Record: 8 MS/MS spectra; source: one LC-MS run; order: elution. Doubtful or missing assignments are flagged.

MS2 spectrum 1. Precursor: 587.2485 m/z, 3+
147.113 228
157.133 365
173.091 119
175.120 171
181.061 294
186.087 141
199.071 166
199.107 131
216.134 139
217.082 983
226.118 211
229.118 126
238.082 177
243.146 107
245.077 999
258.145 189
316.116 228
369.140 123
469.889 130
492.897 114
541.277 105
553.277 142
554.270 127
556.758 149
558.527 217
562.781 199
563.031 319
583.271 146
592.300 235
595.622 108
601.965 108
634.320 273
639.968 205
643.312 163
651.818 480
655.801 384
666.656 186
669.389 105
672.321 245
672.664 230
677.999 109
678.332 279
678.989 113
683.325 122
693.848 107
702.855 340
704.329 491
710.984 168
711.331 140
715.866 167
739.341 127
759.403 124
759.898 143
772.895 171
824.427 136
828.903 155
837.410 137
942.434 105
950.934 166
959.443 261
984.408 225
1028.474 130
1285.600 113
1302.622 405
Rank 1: GQS[+79.9663]PPTKDGGSDYQSR
Est. probability: 0.90
Chemical formula: C68H107N22O31P
Share of listed intensity explained: 13%
Neutral mass: 1758.724 Da
Assignments:
175.120 → y1
553.277 → y4
984.408 → y9
556.758 → y10²⁺
655.801 → y12²⁺
704.329 → y13²⁺
469.889 → y13³⁺
186.087 → b2

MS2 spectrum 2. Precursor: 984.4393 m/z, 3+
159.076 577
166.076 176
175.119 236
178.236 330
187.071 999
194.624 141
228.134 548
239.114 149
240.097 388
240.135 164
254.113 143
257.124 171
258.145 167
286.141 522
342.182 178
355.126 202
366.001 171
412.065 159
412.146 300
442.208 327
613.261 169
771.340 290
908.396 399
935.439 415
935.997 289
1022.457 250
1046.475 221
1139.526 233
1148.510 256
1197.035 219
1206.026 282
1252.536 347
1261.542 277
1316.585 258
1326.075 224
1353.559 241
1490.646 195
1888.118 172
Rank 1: DAVQQDGFNSLNTAHTTENHGTGNHSAQ
Est. probability: 0.90
Chemical formula: C119H179N41O48
Share of listed intensity explained: 50%
Neutral mass: 2950.296 Da
Assignments:
442.208 → y4
613.261 → y6
771.340 → y8
908.396 → y9
1022.457 → y10
1252.536 → y12
1353.559 → y13
1490.646 → y14
187.071 → b2
286.141 → b3
159.076 → a2
258.145 → a3
228.134 → int(VQ)
239.114 → int(HT)
257.124 → int(QQ)

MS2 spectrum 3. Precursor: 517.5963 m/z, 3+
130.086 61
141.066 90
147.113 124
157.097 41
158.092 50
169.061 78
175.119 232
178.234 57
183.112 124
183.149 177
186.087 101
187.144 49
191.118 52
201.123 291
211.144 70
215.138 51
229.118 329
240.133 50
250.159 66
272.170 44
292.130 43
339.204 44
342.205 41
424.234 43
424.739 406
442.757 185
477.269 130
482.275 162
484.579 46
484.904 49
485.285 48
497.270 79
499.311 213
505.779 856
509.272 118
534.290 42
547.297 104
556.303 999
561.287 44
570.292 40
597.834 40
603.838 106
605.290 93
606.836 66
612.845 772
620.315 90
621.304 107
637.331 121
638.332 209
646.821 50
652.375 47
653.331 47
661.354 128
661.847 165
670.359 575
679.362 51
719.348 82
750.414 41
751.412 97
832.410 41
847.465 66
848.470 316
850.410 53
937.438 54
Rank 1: LDLTGS[+79.9663]GGTAVPARR
Est. probability: 0.98
Chemical formula: C61H108N21O24P
Share of listed intensity explained: 55%
Neutral mass: 1549.767 Da
Assignments:
175.119 → y1
499.311 → y4
250.159 → y4²⁺
442.757 → y9²⁺
605.290 → y12²⁺
719.348 → y14²⁺
229.118 → b2
342.205 → b3
158.092 → y1-NH3
477.269 → y10-H3PO4²⁺
505.779 → y11-H3PO4²⁺
556.303 → y12-H3PO4²⁺
612.845 → y13-H3PO4²⁺
670.359 → y14-H3PO4²⁺
201.123 → a2
187.144 → int(LT-CO)
215.138 → int(LT)
339.204 → int(AVPA)
Looks chimeric with: ANPIQGFSAK (2+, m/z 516.78): y1 147.113, b2 186.087, y5 509.272, y6 637.331, y7 750.414, y8 847.465

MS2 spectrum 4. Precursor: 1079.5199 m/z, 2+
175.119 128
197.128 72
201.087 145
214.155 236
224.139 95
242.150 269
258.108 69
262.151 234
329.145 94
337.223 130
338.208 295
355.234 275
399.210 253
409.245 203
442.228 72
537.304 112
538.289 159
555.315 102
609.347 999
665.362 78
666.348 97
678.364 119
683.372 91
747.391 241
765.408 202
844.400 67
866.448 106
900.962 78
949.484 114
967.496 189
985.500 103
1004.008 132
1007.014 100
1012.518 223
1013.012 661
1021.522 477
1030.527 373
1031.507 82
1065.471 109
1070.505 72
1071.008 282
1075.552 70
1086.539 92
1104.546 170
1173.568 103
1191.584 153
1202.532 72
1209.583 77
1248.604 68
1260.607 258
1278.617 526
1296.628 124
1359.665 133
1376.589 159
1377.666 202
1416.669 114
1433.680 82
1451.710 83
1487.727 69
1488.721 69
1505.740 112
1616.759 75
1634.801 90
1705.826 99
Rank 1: QLLAEQVSSHTTSS[+79.9663]PLHSR
Est. probability: 0.98
Chemical formula: C87H145N28O34P
Share of listed intensity explained: 60%
Neutral mass: 2157.025 Da
Assignments:
175.119 → y1
262.151 → y2
399.210 → y3
609.347 → y5
1065.471 → y9
1202.532 → y10
1376.589 → y12
242.150 → b2
355.234 → b3
555.315 → b5
683.372 → b6
678.364 → y6-H3PO4
866.448 → y8-H3PO4
967.496 → y9-H3PO4
1104.546 → y10-H3PO4
1191.584 → y11-H3PO4
1505.740 → y14-H3PO4
1634.801 → y15-H3PO4
1705.826 → y16-H3PO4
224.139 → b2-H2O
337.223 → b3-H2O
338.208 → b3-NH3
409.245 → b4-NH3
537.304 → b5-H2O
538.289 → b5-NH3
665.362 → b6-H2O
666.348 → b6-NH3
765.408 → b7-NH3
1075.552 → b10-H2O
1451.710 → b14-H3PO4
214.155 → a2
1030.527 → parent-H3PO4²⁺
1070.505 → parent-H2O²⁺
1071.008 → parent-NH3²⁺
201.087 → int(AE)
258.108 → int(EQ)
329.145 → int(AEQ)
442.228 → int(LAEQ)

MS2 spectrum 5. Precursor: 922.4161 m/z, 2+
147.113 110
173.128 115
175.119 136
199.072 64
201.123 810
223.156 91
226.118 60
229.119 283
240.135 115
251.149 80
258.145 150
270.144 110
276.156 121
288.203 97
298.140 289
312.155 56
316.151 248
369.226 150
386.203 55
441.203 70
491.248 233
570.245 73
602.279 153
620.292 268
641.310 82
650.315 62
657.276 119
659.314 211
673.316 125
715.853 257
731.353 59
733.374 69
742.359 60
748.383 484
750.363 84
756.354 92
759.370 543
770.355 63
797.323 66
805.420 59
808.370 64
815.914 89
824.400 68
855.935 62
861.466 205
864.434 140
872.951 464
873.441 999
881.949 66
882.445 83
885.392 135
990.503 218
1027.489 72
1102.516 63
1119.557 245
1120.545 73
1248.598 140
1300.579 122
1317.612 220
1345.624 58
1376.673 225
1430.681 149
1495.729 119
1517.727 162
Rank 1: DISIS[+79.9663]EEEIKESQEK
Est. probability: 0.99
Chemical formula: C73H123N18O35P
Share of listed intensity explained: 66%
Neutral mass: 1842.818 Da
Assignments:
147.113 → y1
276.156 → y2
491.248 → y4
620.292 → y5
748.383 → y6
861.466 → y7
990.503 → y8
1119.557 → y9
1248.598 → y10
808.370 → y13²⁺
229.119 → b2
316.151 → b3
258.145 → y2-H2O
386.203 → y3-H2O
602.279 → y5-H2O
731.353 → y6-NH3
1102.516 → y9-NH3
1317.612 → y11-H3PO4
659.314 → y11-H3PO4²⁺
1430.681 → y12-H3PO4
715.853 → y12-H3PO4²⁺
1517.727 → y13-H3PO4
759.370 → y13-H3PO4²⁺
815.914 → y14-H3PO4²⁺
298.140 → b3-H2O
756.354 → b7-H3PO4
885.392 → b8-H3PO4
201.123 → a2
873.441 → parent-H3PO4²⁺

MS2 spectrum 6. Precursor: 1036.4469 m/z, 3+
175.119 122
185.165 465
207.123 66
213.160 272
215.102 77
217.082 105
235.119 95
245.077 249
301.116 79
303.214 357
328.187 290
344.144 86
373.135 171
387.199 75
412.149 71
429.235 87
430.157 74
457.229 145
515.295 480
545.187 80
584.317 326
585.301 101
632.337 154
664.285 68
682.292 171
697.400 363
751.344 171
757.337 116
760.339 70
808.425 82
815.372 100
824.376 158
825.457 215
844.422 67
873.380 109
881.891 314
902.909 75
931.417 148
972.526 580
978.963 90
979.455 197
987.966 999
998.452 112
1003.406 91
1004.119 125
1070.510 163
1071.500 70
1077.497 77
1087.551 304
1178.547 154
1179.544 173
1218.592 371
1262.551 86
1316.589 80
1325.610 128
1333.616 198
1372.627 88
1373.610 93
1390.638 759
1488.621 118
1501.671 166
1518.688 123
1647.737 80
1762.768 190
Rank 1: ISTASGDGRHYC[+57.0215]Y[+79.9663]PHFTC[+57.0215]AVDTENIR
Est. probability: 0.20
Close rivals: ISTASGDGRHY[+79.9663]C[+57.0215]YPHFTC[+57.0215]AVDTENIR (prob. 0.20); IS[+79.9663]TASGDGRHYC[+57.0215]YPHFTC[+57.0215]AVDTENIR (prob. 0.10); ISTAS[+79.9663]GDGRHYC[+57.0215]YPHFTC[+57.0215]AVDTENIR (prob. 0.05)
The peaks do not settle the modification site.
Neutral mass: 3106.319 Da
Assignments under the best match:
175.119 → y1
632.337 → y5
1077.497 → y9
1178.547 → y10
1325.610 → y11
1488.621 → y25-H2O²⁺
1179.544 → y10 isotope

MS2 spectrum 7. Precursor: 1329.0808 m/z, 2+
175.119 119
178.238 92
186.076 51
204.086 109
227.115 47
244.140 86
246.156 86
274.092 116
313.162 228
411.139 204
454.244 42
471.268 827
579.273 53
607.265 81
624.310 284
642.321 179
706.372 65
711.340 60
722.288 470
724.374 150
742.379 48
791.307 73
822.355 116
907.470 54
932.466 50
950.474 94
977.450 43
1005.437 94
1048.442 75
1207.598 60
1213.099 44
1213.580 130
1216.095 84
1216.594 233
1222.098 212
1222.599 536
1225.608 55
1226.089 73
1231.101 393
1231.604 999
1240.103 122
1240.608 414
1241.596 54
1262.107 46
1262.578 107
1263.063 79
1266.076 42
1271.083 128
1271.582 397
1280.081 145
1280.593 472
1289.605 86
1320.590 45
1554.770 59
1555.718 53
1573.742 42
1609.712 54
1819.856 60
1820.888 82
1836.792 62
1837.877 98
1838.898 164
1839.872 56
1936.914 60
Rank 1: SRS[+79.9663]PVDSPVPASMFAPEPSS[+79.9663]PGAAR
Est. probability: 0.85
Chemical formula: C107H171N31O42P2S
Share of listed intensity explained: 36%
Neutral mass: 2656.147 Da
Assignments:
175.119 → y1
246.156 → y2
471.268 → y5
822.355 → y8
1048.442 → y10
244.140 → b2
411.139 → b3
607.265 → b5
722.288 → b6
1005.437 → b9
1609.712 → b15
454.244 → y5-NH3
724.374 → y8-H3PO4
950.474 → y10-H3PO4
1837.877 → y19-H3PO4
227.115 → b2-NH3
313.162 → b3-H3PO4
624.310 → b6-H3PO4
711.340 → b7-H3PO4
791.307 → b7-H2O
907.470 → b9-H3PO4
977.450 → a9
1280.081 → parent-H3PO4²⁺

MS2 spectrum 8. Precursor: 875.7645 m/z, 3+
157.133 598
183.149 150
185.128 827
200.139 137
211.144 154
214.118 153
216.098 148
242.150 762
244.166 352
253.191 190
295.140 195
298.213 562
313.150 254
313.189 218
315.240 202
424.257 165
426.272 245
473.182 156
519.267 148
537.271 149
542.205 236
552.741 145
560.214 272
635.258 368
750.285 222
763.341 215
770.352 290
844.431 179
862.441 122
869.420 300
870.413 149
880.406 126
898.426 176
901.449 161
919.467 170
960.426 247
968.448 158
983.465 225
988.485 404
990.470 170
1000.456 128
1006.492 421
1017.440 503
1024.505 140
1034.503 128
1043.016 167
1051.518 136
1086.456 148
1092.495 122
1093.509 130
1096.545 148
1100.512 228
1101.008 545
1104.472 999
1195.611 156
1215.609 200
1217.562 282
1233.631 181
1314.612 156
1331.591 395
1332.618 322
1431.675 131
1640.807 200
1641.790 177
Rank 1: ALIQPSQC[+57.0215]SPLVNISGPLDHSS[+79.9663]PK
Est. probability: 0.98
Chemical formula: C110H182N31O39PS
Share of listed intensity explained: 67%
Neutral mass: 2624.272 Da
Assignments:
244.166 → y2
635.258 → y5
750.285 → y6
960.426 → y8
1017.440 → y9
1104.472 → y10
552.741 → y10²⁺
1217.562 → y11
1331.591 → y12
1640.807 → y15
1100.512 → y20²⁺
185.128 → b2
298.213 → b3
426.272 → b4
1195.611 → b11
313.189 → y3-H3PO4
862.441 → y8-H3PO4
919.467 → y9-H3PO4
1006.492 → y10-H3PO4
1086.456 → y10-H2O
1233.631 → y12-H3PO4
1051.518 → y20-H3PO4²⁺
968.448 → b9-NH3
157.133 → a2
183.149 → int(PL-CO)
211.144 → int(PL)
214.118 → int(VN)
216.098 → int(SQ)
242.150 → int(IQ)
295.140 → int(QPS-H2O)
313.150 → int(QPS)
424.257 → int(PLVN)
473.182 → int(PSQC[+57.0215])
560.214 → int(PSQC[+57.0215]S)
1101.008 → y20²⁺ isotope

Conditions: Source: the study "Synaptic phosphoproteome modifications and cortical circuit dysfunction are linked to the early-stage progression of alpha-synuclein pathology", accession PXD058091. The origin of the sample is Mus musculus. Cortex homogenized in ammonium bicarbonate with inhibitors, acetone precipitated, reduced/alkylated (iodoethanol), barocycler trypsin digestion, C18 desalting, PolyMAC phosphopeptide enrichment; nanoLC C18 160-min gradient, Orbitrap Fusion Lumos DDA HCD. Proteins were cut into peptides with trypsin. These are HCD spectra acquired on Orbitrap Fusion Lumos.